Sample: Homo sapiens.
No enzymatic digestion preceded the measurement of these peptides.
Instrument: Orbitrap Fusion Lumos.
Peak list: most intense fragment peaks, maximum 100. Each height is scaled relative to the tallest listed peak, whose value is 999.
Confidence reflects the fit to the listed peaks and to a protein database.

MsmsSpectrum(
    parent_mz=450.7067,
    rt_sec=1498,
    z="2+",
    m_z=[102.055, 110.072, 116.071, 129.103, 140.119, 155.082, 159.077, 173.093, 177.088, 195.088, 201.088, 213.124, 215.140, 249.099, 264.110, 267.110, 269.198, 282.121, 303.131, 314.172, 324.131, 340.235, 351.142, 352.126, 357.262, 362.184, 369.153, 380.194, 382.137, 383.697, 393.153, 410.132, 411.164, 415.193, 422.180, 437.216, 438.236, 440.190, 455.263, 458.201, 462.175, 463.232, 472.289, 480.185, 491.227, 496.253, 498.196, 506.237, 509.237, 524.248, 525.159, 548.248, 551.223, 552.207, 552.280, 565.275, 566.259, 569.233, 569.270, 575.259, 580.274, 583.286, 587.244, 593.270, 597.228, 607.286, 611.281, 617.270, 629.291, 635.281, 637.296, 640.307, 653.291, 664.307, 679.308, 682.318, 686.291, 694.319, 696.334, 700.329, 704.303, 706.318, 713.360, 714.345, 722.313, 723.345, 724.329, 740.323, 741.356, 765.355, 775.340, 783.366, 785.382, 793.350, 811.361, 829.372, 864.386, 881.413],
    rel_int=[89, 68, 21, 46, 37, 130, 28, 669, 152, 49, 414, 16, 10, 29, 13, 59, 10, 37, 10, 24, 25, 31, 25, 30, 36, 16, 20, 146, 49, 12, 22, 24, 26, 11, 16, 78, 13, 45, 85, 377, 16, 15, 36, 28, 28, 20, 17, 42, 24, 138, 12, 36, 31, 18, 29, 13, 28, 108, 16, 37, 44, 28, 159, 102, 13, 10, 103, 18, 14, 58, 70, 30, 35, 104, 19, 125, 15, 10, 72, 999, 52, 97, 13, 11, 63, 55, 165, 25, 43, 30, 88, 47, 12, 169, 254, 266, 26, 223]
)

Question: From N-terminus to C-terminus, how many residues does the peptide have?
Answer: 9 residues in total.

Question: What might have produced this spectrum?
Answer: AELEHGSSA, high, 99%

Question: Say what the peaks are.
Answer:
700.329 y7+
173.093 a2+
201.088 b2+
458.201 y5+
829.372 y8+
811.361 b8+
793.350 b8-H2O+
724.329 b7+
587.244 y6+
177.088 y2+
380.194 int LEH
682.318 y7-H2O+
569.233 y6-H2O+
706.318 b7-H2O+
102.055 Imm-E
437.216 int LEHG
696.334 a7+
637.296 b6+
110.072 Imm-H
267.110 int EH
195.088 int HG
783.366 a8+
440.190 y5-H2O+
580.274 b5+
282.121 int HGS
249.099 int EH-H2O
552.280 a5+
159.077 y2-H2O+
411.164 int EHGS
324.131 int EHG
314.172 b3+
509.237 int ELEH
369.153 int HGSS
362.184 int LEH-H2O
264.110 int HGS-H2O
415.193 y8++
303.131 y4-H2O+

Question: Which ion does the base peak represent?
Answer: That's y7+ at m/z 700.329, in other words the last 7 residues (LEHGSSA), charge 1+.